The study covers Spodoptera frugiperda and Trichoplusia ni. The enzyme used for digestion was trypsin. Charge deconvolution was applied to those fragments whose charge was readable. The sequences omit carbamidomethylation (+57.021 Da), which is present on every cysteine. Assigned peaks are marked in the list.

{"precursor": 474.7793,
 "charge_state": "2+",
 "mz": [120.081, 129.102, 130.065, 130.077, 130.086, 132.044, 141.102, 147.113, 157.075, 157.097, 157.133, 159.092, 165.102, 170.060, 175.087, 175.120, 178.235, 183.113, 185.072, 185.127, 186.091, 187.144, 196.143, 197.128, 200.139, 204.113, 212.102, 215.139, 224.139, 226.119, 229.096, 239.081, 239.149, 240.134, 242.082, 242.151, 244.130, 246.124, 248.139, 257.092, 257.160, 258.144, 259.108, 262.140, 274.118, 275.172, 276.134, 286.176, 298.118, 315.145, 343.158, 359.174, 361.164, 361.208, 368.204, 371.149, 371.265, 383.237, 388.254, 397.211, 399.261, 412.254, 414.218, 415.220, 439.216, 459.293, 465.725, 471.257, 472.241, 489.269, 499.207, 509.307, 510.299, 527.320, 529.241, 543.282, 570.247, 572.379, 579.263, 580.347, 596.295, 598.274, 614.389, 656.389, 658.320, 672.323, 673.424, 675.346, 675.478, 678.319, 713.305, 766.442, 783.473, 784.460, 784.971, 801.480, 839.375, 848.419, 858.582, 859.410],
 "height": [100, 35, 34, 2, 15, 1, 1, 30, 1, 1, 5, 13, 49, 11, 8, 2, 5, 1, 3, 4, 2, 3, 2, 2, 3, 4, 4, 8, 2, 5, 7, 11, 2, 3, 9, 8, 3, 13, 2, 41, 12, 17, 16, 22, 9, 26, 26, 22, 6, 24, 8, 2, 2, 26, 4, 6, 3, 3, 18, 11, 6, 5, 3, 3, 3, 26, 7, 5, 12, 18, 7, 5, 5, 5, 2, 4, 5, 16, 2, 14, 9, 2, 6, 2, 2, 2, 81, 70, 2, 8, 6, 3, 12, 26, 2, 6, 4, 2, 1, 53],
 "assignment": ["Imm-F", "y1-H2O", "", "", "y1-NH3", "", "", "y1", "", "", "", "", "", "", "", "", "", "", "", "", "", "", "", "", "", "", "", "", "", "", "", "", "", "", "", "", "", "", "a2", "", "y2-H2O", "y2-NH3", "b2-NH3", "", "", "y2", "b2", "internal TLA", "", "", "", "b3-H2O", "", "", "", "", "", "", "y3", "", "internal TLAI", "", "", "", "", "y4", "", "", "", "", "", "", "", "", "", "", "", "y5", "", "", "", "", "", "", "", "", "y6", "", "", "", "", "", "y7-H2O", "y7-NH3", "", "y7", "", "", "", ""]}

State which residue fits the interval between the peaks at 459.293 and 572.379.
The match is leucine or isoleucine (L/I): gap 113.086, residue mass 113.084.

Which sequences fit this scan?
1) FQTLAIQK 0.99

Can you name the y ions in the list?
y1, y2, y3, y4, y5, y6 and y7.

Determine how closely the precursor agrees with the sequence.
Theoretical m/z 474.7793; mass error 0.0 ppm.